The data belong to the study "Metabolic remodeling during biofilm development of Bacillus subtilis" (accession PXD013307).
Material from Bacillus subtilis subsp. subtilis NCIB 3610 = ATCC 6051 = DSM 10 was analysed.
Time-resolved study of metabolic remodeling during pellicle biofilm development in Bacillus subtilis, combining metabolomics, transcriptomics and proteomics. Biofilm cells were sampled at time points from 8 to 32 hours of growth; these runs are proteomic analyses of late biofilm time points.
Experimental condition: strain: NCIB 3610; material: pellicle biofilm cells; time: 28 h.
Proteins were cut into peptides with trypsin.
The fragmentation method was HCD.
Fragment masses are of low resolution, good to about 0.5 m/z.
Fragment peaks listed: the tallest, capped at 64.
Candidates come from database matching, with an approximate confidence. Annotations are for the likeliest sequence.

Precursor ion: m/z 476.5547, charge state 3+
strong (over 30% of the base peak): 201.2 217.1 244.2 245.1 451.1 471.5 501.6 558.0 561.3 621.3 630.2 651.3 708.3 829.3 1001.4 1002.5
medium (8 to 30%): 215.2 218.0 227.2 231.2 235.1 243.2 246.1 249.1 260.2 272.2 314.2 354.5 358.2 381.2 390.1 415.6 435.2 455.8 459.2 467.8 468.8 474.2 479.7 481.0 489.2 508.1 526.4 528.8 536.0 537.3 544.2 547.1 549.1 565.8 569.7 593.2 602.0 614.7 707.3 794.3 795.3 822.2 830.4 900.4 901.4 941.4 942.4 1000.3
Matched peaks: 244.2 = y2, 381.2 = y3, 544.2 = y4, 707.3 = y5, 354.5 = y5²⁺, 794.3 = y6, 941.4 = y7, 471.5 = y7²⁺, 536.0 = y8²⁺, 245.1 = b2, 358.2 = b3, 217.1 = a2, 227.2 = y2-NH3 or b2-H2O
Candidate sequences:
1) DEIEFSYYHPK: secure
Precursor mass error: +1.2 ppm
Explained intensity: 22%
Backbone bonds with an ion: 8 of 10
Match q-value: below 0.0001
Source protein: Uncharacterized protein YpmS (ypmS, P54179)